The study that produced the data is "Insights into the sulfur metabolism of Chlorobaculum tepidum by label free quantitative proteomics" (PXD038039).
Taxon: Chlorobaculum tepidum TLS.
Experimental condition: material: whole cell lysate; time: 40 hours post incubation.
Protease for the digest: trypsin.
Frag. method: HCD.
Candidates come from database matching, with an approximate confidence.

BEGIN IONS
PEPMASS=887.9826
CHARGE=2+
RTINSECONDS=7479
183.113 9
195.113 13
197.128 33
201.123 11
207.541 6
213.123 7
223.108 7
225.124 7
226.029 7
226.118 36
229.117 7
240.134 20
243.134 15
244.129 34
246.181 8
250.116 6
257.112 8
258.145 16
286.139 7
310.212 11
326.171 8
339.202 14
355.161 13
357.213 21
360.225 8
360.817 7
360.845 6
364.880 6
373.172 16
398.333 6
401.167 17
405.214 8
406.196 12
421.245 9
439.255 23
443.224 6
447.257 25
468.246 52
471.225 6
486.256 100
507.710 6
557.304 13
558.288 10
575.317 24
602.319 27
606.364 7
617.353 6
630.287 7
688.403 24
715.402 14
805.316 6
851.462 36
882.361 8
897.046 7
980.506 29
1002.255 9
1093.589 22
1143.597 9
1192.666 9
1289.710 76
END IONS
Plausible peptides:
1) LDKEPVIEYLQSNVK (confidence 0.99)
Elemental formula: C80H131N19O26; Explained intensity: 77%; Protein match: Aconitate hydratase B (acn, Q8KEY9); Location: 602-616; Species: Chlorobaculum tepidum
Explained peaks: 197.13 is int PV, 201.12 is a2, 225.12 is int IE-H2O, 229.12 is b2, 240.13 is int KE-H2O, 243.13 is int IE, 244.13 is int DK, 246.18 is y2, 258.15 is int KE, 310.21 is int PVI, 326.17 is int EPV, 339.20 is b3-H2O, 355.16 is int DKE-H2O, 357.21 is b3, 360.23 is y3, 373.17 is int DKE, 405.21 is int YLQ, 406.20 is int IEY, 439.26 is int EPVI, 443.22 is int LQSN, 447.26 is y4, 468.25 is b4-H2O, 486.26 is b4, 557.30 is y5-H2O, 558.29 is y5-NH3, 575.32 is y5, 602.32 is int PVIEY, 688.40 is y6, 715.40 is int PVIEYL, 851.46 is y7, 980.51 is y8, 1093.59 is y9, 1192.67 is y10, 1289.71 is y11